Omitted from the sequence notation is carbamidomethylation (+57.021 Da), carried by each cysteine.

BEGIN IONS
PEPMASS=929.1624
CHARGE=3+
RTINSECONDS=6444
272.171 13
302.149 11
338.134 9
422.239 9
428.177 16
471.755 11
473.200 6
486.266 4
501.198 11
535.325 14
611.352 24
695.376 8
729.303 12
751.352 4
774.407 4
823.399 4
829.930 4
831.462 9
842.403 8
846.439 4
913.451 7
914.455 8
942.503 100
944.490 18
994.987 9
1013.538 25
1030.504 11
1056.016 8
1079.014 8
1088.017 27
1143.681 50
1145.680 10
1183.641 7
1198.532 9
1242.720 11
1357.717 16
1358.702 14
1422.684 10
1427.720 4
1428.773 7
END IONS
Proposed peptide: LPPQVPAQVPSQDPFGLAPAYPLEPR picked at isotope +1, 0.90
PTMs: none; Calculated monoisotopic mass: 2783.4647 Da; Bond coverage: 9 of 25; Protein: Histone-lysine N-methyltransferase 2D (KMT2D, O14686); Residues: 2163-2188; Protein's organism: Homo sapiens; Neutral mass: 2784.465 Da (M+1 peak)
Annotated peaks:
- 272.171: y2 +PR
- 611.352: y5 +PLE
- 774.407: y6 +Y
- 942.503: y8 +PA
- 471.755: y8++
- 1013.538: y9 +A
- 1183.641: y11 +GL
- 535.325: b5
- 831.462: b8 +PAQ
- 1357.717: b13
- 302.149: internal PFG
- 422.239: internal PPQV
- 428.177: internal PSQD
- 486.266: internal PFGLA

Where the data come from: Sample origin: Homo sapiens. Recorded for this sample: strain: U2OS; treatment: hydroxyurea; time: 2 h; extract: His10-SUMO-2 conjugate purification (denaturing). Digestion protease: trypsin. Peptides were fragmented with HCD.